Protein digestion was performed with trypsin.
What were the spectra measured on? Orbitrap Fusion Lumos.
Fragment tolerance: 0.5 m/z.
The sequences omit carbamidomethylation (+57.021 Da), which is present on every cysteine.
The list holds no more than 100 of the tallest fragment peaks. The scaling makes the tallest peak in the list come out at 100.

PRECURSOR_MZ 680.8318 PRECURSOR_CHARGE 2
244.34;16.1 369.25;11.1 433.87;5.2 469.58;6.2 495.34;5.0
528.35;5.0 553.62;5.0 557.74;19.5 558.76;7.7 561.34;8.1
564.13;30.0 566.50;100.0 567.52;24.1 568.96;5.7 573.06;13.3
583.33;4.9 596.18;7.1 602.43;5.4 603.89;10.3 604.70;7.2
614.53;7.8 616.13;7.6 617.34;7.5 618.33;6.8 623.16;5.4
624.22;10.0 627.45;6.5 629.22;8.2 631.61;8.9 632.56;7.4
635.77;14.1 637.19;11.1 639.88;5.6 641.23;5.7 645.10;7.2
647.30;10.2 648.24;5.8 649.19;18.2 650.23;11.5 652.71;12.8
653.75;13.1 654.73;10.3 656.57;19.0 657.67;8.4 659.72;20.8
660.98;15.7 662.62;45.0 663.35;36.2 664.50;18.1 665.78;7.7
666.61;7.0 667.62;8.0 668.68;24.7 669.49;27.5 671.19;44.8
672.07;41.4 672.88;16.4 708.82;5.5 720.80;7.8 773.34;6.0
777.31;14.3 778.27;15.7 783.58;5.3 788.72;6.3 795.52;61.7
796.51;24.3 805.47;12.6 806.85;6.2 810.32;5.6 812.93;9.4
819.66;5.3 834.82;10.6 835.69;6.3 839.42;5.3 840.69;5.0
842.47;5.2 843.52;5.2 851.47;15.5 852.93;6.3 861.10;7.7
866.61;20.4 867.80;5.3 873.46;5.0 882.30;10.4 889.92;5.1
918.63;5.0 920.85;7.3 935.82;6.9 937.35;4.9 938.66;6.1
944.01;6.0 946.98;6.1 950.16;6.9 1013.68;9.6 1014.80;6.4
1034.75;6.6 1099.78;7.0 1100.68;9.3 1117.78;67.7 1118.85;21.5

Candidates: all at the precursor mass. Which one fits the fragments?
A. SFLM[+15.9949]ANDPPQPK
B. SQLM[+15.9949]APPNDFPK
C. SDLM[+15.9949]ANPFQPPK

A
Matched ions (b and y): 11 for A, 4 for B and 6 for C.

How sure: 99%
Ion assignments:
ion	m/z
y2	244.34
y5	566.50
y7	795.52
y8	866.61
y8^2+	433.87
y9	1013.68
y10^2+	564.13
b4	495.34
b10	1117.78
b10-NH3	1100.68
y5 13C	567.52
y7 13C	796.51
y8 13C	867.80
y9 13C	1014.80
b10 13C	1118.85